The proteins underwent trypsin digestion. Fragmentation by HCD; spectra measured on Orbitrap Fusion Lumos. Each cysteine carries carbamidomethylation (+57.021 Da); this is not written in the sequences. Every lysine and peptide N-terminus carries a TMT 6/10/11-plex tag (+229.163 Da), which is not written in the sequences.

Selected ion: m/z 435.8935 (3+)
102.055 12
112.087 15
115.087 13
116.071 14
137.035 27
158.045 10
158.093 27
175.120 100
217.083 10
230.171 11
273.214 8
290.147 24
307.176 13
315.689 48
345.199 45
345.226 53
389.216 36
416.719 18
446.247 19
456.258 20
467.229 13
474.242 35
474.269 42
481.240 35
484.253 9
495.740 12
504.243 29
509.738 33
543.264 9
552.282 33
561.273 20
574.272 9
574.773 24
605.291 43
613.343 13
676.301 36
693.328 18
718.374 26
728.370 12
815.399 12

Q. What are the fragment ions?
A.
ion	m/z
y1 +R	175.120
y3 +GI	345.226
y4 +E	474.269
y5^2+ +R	315.689
y7^2+ +SD	416.719
y8^2+ +E	481.240
b1 +D	345.199
b2 +E	474.242
b3 +S	561.273
b4 +D	676.301
b7^2+ +REG	509.738
y1-17	158.093
y4-18	456.258
y5-17	613.343
y5-17^2+	307.176
y6-17	728.370
y7-17	815.399
b3-18	543.264
a2	446.247
internal ES	217.083
imm E	102.055
imm R-17	112.087
intact tag	230.171

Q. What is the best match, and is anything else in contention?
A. DESDREGIR
Probability correct: 0.99
Lower-ranked matches: none

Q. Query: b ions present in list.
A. b1, b2, b3, b4 and b7.